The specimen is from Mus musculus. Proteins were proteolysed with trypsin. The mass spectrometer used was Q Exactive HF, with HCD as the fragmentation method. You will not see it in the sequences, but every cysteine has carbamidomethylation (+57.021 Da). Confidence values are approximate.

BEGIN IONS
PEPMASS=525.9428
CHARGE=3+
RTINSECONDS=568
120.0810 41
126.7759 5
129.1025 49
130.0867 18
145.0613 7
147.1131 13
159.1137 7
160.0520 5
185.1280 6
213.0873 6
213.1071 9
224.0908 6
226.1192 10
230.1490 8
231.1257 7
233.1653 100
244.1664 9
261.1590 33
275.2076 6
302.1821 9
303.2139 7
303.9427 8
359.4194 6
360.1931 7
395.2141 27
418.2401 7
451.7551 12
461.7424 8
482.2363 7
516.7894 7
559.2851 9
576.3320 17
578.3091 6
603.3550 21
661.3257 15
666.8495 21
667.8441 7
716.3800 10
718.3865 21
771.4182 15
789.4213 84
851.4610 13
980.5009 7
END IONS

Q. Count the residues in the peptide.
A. Residues: 14.

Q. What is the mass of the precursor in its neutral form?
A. It is 1574.807 Da, since (m/z − 1.00728) × 3 gives that value.

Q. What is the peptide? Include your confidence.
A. GSVSKHEFQAETKK
Assignment confidence: secure, 99%

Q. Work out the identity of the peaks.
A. 120.0810 immonium F, 129.1025 y1-H2O, 130.0867 y1-NH3, 145.0613 b2, 147.1131 y1, 226.1192 b3-H2O, 275.2076 y2, 482.2363 y8-NH3^2+, 559.2851 y9^2+, 576.3320 y5, 578.3091 b6-H2O, 666.8495 y11^2+, 716.3800 y12^2+, 851.4610 y7, 980.5009 y8

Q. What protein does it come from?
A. Heat shock protein 75 kDa, mitochondrial (Trap1, Q9CQN1), residues 85 to 98.

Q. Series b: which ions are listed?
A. b2.